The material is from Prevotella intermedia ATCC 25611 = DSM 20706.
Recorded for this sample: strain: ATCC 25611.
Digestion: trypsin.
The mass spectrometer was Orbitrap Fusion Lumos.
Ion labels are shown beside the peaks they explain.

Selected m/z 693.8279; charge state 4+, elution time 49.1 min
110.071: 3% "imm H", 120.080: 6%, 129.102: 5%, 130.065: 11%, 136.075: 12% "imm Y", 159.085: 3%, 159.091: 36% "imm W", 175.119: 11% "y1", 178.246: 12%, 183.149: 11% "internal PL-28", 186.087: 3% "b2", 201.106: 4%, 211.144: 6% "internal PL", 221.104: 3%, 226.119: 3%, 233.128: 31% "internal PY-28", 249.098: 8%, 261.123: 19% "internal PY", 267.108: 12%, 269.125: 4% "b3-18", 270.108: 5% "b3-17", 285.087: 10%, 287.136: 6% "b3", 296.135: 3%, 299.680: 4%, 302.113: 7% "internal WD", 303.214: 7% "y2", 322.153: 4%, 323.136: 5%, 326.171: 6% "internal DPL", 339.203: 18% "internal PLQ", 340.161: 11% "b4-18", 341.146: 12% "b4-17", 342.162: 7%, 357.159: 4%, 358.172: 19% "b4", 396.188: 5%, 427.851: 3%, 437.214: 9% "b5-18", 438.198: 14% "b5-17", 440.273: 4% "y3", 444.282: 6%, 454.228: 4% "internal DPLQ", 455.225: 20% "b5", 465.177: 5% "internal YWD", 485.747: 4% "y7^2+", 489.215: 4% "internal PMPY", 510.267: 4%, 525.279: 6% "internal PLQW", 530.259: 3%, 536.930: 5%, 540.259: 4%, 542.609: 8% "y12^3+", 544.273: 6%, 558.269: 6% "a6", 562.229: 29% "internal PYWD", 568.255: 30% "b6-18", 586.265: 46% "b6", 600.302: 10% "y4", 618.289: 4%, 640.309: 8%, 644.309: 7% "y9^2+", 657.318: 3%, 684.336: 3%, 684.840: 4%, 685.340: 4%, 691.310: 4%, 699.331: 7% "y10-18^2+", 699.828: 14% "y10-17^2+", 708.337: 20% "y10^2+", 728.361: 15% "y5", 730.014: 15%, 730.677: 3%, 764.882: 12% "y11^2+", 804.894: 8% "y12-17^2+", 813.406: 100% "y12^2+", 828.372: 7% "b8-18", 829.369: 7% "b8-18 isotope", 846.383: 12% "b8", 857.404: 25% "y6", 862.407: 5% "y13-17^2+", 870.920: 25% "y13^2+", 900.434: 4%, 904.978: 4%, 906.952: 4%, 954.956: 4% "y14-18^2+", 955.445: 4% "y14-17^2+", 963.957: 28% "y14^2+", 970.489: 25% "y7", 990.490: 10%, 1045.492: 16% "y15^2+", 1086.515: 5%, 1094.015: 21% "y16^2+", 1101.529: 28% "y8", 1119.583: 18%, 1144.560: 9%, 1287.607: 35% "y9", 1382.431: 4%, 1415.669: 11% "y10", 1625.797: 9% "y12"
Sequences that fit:
1. QGTAPMPYWDPLQWMIEQC[Carbamidomethyl]HKR (prob. 99%)
Monoisotopic mass: 2771.2771 Da | Error: +2.0 ppm | Intensity explained: 78% | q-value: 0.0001